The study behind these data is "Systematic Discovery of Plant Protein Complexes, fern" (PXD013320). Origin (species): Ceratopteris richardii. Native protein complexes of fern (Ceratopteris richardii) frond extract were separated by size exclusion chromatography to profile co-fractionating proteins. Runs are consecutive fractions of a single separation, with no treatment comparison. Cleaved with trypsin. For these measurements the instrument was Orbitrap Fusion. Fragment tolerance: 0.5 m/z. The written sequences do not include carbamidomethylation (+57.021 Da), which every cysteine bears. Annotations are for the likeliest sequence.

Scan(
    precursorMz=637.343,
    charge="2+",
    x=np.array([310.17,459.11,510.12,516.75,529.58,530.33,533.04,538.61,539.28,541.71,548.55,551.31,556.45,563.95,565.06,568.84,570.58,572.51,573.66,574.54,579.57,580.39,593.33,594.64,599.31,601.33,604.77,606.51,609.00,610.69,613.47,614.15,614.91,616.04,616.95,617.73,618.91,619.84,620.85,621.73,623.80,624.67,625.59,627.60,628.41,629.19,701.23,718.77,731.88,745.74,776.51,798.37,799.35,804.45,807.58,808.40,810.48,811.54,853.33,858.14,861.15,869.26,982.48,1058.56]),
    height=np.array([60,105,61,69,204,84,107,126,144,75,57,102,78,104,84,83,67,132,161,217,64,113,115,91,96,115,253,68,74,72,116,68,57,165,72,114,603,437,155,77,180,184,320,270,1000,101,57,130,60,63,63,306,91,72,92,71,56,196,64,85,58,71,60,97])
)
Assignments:
b5-NH3: 556.45
y5: 572.51
y10++ or b5: 573.66
precursor-H2O++: 628.41
y7: 798.37
y7 iso1: 799.35
Match: QYIAPEPTVQK (confidence 99%)
Elemental formula: C58H92N14O18; Theoretical neutral mass: 1272.6714 Da; Explained intensity: 20%; Taxon: Ceratopteris richardii; Precursor neutral mass: 1272.671 Da; Order taken from the database: Q1-A4, P5-E6, P7-K11